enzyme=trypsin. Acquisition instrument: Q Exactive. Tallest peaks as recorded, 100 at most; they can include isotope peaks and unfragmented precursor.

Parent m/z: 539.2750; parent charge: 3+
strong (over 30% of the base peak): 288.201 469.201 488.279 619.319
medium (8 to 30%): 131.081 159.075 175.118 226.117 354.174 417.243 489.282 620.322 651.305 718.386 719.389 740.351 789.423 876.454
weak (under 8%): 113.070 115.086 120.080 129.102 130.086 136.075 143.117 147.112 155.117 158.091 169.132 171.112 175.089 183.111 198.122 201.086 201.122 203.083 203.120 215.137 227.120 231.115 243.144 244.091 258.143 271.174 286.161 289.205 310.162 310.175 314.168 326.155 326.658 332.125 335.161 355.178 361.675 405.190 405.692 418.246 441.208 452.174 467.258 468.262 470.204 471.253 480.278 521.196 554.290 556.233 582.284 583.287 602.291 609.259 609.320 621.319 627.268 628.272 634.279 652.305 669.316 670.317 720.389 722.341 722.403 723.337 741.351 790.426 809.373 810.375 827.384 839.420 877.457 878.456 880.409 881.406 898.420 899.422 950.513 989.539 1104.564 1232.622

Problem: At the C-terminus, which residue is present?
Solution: Arginine, written R.

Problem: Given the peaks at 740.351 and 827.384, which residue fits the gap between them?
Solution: With a residue mass of 87.032, serine (S) matches the gap of 87.033.

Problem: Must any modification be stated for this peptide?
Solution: Negative.

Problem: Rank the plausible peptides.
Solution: ASPQQDLSAVMAEIR
How sure: 0.99
Not ruled out: none close

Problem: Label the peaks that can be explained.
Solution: 175.118 y1, 288.201 y2, 417.243 y3, 488.279 y4, 619.319 y5, 310.162 y5++, 718.386 y6, 789.423 y7, 876.454 y8, 989.539 y9, 1104.564 y10, 1232.622 y11, 159.075 b2, 627.268 b6, 740.351 b7, 827.384 b8, 898.420 b9, 158.091 y1-NH3, 271.174 y2-NH3, 471.253 y4-NH3, 602.291 y5-NH3, 609.259 b6-H2O, 722.341 b7-H2O, 809.373 b8-H2O, 880.409 b9-H2O, 131.081 a2, 143.117 int AV-CO, 171.112 int AV, 175.089 int MA-CO, 183.111 int LS-H2O, 198.122 int PQ-CO, 201.086 int AE, 201.122 int LS, 203.083 int MA, 203.120 int VM-CO, 226.117 int PQ, 231.115 int VM, 244.091 int QD, 258.143 int SAV, 314.168 int AEI, 332.125 int MAE, 354.174 int PQQ, 441.208 int SPQQ, 469.201 int PQQD, 582.284 int PQQDL, 669.316 int PQQDLS, 227.120 int PQ 13C, 289.205 y2 13C, 355.178 int PQQ 13C, 418.246 y3 13C, 470.204 int PQQD 13C, 489.282 y4 13C, 583.287 int PQQDL 13C, 620.322 y5 13C, 628.272 b6 13C, 670.317 int PQQDLS 13C, 719.389 y6 13C, 720.389 y6 13C2, 741.351 b7 13C, 790.426 y7 13C, 810.375 b8-H2O 13C, 877.457 y8 13C, 878.456 y8 13C2, 881.406 b9-H2O 13C, 899.422 b9 13C

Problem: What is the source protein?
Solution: Keratin 15 (krt94, A0A671TYG0), residues 273 to 287.

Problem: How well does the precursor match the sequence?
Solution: Using the theoretical m/z of 539.2751, one obtains an error of -0.2 ppm.

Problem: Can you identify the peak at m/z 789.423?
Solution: The signal at m/z 789.423 is annotated y7: the last 7 residues (AVMAEIR), charge 1+.